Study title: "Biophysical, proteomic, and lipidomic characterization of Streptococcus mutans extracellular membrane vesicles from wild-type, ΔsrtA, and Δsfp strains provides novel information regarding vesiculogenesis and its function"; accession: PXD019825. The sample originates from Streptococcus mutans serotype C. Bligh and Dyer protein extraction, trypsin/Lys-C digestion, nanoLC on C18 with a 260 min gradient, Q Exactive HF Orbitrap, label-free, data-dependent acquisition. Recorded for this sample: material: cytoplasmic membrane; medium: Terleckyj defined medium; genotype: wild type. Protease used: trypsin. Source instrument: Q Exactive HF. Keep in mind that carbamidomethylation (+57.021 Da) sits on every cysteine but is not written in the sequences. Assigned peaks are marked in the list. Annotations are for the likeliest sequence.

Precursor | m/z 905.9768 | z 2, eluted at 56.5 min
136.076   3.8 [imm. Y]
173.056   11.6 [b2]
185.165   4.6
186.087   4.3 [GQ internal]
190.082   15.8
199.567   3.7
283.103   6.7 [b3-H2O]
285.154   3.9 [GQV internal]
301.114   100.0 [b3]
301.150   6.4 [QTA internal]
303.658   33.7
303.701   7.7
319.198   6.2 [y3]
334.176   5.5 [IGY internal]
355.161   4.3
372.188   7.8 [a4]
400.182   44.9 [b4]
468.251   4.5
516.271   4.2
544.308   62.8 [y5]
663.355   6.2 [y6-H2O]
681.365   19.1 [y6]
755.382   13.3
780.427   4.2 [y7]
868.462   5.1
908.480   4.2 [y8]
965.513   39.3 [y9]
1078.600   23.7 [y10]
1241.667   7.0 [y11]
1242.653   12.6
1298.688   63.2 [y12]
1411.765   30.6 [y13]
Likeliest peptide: DGQVIGYLGQVHPQTAK, probability 0.99
Mods: none; Molecular formula: C80H127N23O25; Calculated mass: 1809.9373 Da; Precursor mass error: +0.9 ppm; Intensity explained: 81%; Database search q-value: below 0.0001; Organism: Streptococcus mutans; Residues whose order the peaks leave open: D1-G2, P13-Q14, T15-K17